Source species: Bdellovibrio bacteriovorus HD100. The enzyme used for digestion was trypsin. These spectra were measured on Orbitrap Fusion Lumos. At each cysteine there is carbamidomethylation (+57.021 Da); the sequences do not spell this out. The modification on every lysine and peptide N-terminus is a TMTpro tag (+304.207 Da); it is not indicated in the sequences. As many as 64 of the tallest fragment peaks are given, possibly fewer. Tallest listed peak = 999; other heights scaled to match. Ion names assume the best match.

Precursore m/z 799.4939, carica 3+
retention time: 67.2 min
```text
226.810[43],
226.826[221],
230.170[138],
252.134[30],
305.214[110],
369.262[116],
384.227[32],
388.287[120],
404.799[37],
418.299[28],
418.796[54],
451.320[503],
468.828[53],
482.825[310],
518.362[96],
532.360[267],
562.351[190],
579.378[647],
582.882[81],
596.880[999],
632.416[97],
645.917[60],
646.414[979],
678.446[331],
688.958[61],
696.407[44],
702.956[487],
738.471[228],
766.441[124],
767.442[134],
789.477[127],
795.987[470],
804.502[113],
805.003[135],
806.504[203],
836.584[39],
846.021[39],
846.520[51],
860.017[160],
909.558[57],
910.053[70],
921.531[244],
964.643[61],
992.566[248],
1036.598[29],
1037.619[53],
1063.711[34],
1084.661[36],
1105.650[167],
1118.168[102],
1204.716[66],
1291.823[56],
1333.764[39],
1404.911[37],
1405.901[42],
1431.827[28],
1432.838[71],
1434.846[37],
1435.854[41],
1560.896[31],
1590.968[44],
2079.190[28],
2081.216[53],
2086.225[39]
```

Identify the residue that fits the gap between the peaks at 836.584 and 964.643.
The gap equals 128.059 and corresponds to glutamine (Q), which has a residue mass of 128.059.

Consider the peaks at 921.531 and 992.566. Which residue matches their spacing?
With a residue mass of 71.037, alanine (A) matches the gap of 71.035.

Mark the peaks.
596.88 is b5^2, 646.41 is b6^2, 579.38 is y2, 451.32 is y1, 702.96 is b7^2, 795.99 is b9^2, 678.45 is y3, 482.83 is b3^2, 532.36 is b4^2, 992.57 is y6, 921.53 is y5, 738.47 is b8^2, 806.50 is y4, 562.35 is y2-17, 1105.65 is y7, 860.02 is b10^2, 789.48 is y4-17, 369.26 is b1^2, 305.21 is whole tag, 1432.84 is y10, 910.05 is b11^2 13C, 1204.72 is y8, 964.64 is b3, 909.56 is b11^2, 1291.82 is b6, 418.80 is b2^2, 1590.97 is b9, 836.58 is b2, 1333.76 is y9, 1404.91 is b7, 1063.71 is b4, 1560.90 is y11

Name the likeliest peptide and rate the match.
KVQVEVLADQVQK, probability 99%

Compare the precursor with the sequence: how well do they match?
The mass error is -0.9 ppm, as the calculated m/z is 799.4946.

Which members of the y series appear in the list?
y1, y2, y3, y4, y5, y6, y7, y8, y9, y10 and y11.

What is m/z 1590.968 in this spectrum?
For m/z 1590.968, the assignment is b9: the first 9 residues (KVQVEVLAD), charge 1+.

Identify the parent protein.
DUF2796 domain-containing protein (Bd1110, Q6MNX0), residues 139 to 151.